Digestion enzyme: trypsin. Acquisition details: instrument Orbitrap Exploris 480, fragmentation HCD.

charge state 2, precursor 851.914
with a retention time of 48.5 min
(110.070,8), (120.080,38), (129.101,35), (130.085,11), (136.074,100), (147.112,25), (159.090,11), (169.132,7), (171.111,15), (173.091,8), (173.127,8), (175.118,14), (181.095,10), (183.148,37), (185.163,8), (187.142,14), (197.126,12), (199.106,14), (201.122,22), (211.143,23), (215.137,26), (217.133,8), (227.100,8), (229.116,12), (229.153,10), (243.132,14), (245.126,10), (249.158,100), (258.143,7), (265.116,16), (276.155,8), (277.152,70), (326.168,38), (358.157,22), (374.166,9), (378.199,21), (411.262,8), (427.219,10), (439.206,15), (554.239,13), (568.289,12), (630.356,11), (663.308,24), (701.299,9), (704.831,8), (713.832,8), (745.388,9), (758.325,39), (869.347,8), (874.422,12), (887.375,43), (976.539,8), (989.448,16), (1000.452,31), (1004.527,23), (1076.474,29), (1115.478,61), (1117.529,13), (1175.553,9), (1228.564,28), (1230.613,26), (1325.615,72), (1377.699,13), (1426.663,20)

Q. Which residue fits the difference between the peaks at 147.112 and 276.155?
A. Between the peaks lies a gap of 129.043, matching glutamate (E), for which the residue mass is 129.043.

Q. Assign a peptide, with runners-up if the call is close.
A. LYTPLDIEGFDYEK 0.99

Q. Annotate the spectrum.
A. 147.11 [y1] | 276.16 [y2] | 554.24 [y4] | 758.33 [y6] | 887.38 [y7] | 1000.45 [y8] | 1115.48 [y9] | 1228.56 [y10] | 1325.62 [y11] | 663.31 [y11^2] | 1426.66 [y12] | 713.83 [y12^2] | 277.15 [b2] | 378.20 [b3] | 129.10 [y1-H2O] | 130.09 [y1-NH3] | 258.14 [y2-H2O] | 704.83 [y12-H2O^2] | 249.16 [a2] | 171.11 [internal TP-CO] | 181.10 [internal TP-H2O] | 183.15 [internal PL-CO] | 199.11 [internal TP] | 201.12 [internal LD-CO] | 211.14 [internal PL] | 215.14 [internal IE-CO] | 229.12 [internal LD] | 243.13 [internal IE] | 265.12 [internal YT] | 326.17 [internal PLD] | 358.16 [internal DIE] | 568.29 [internal PLDIE] | 120.08 [imm F] | 136.07 [imm Y]

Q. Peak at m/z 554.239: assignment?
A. It is y4 at m/z 554.239: the last 4 residues (DYEK), charge 1+.

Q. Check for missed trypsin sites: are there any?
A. None present.

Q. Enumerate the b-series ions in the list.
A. b2 and b3.

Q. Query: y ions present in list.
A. y1, y2, y4, y6, y7, y8, y9, y10, y11 and y12.